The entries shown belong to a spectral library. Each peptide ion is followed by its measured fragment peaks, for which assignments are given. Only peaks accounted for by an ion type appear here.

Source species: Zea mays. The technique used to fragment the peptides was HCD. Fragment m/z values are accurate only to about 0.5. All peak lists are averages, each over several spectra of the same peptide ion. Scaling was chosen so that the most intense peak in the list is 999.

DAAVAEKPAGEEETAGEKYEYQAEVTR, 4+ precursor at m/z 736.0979
    136.1=105 Y immonium
    158.9=462 a(2)
    175.1=143 y(1)
    187.0=838 b(2)
    240.0=226 b(3)-H2O
    258.0=803 b(3)
    276.2=72 y(2)
    357.1=174 b(4)
    375.2=135 y(3)
    428.1=78 b(5)
    504.3=176 y(4)
    575.2=268 y(5)
    576.2=128 y(5) iso1
    643.9=93 y(10)^2+ or b(19)-H2O^3+
    686.3=85 y(6)-NH3
    703.4=167 y(6)
    704.5=74 y(6) iso1
    753.0=95 y(20)^3+
    772.6=177 y(13)^2+
    823.0=205 y(14)^2+
    862.6=329 y(23)^3+
    866.4=182 y(7)
    867.4=78 y(7) iso1
    882.4=76 a(10)
    887.6=185 y(15)^2+
    895.7=388 y(24)^3+
    919.3=201 y(25)^3+
    995.4=219 y(8)
    996.4=140 y(8) iso1
    1045.2=140 y(18)^2+
    1129.2=999 y(20)^2+
    1158.5=262 y(9)
    1159.5=156 y(9) iso1
Certainty: secure

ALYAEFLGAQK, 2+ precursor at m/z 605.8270
    120.2=180 F immonium
    129.1=211 y(1)-H2O
    136.1=999 Y immonium
    147.1=133 y(1)
    157.1=707 a(2)
    185.1=311 b(2)
    257.1=89 y(2)-H2O
    275.1=123 y(2)
    346.1=72 y(3)
    348.1=214 b(3)
    403.2=370 y(4)
    404.2=93 y(4) iso1
    513.8=67 y(9)^2+
    516.2=223 y(5)
    517.2=76 y(5) iso1
    646.3=60 y(6)-NH3
    663.3=290 y(6)
    664.4=78 y(6) iso1
    695.4=67 b(6)
    792.4=382 y(7)
    793.4=145 y(7) iso1
    863.5=486 y(8)
    864.5=171 y(8) iso1
    1026.5=319 y(9)
Certainty: secure

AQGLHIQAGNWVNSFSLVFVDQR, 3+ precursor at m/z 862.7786
    400.3=117 y(3)-H2O
    620.5=322 b(6)
    664.4=999 y(5)
    665.5=348 y(5) iso1
    748.5=377 b(7)
    763.6=841 y(6)
    764.5=386 y(6) iso1
    819.6=248 b(8)
    876.6=534 y(7) or b(9)
    963.6=979 y(8)
    964.6=492 y(8) iso1
    990.7=771 b(10)
    991.6=419 b(10) iso1
    1110.6=406 y(9)
    1176.7=425 b(11)
    1177.7=252 b(11) iso1
    1197.7=319 y(10)
    1198.7=261 y(10) iso1
    1275.7=283 b(12)
    1276.8=208 b(12) iso1
    1294.8=204 y(11)-NH3
    1311.8=776 y(11)
    1312.7=539 y(11) iso1
Certainty: secure